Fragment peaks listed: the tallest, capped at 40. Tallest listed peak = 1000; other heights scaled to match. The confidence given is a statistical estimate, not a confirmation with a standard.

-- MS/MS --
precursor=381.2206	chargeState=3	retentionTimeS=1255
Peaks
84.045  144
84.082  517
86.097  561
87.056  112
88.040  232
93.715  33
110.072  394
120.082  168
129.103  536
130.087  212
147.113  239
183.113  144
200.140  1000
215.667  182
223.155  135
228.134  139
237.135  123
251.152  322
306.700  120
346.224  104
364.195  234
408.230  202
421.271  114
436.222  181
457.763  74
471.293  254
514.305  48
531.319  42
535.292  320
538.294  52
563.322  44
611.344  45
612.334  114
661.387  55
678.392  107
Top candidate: NLVHFQQKK
Probability: 99%
Chemical formula: C52H84N16O13
Explained intensity: 63%
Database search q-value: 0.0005
Protein match: 60S ribosomal protein L24, putative (PF3D7_1309100, Q8IEM3)
Assigned peaks:
y1 147.113
y4 531.319
y5 678.392
y6(2+) 408.230
y7(2+) 457.763
y8(2+) 514.305
b2 228.134
y1-18 129.103
y1-17 130.087
a1 87.056
a2 200.140
int. VH 237.135
immonium Q-17 84.045
immonium K-17 84.082
immonium L/I 86.097
immonium H 110.072
immonium F 120.082

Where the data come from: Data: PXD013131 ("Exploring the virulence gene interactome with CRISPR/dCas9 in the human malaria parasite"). In terms of species, the sample is from Plasmodium falciparum 3D7. Sample details: strain: 3D7. The sample was digested using trypsin. Spectra were recorded on Q Exactive HF-X using HCD fragmentation.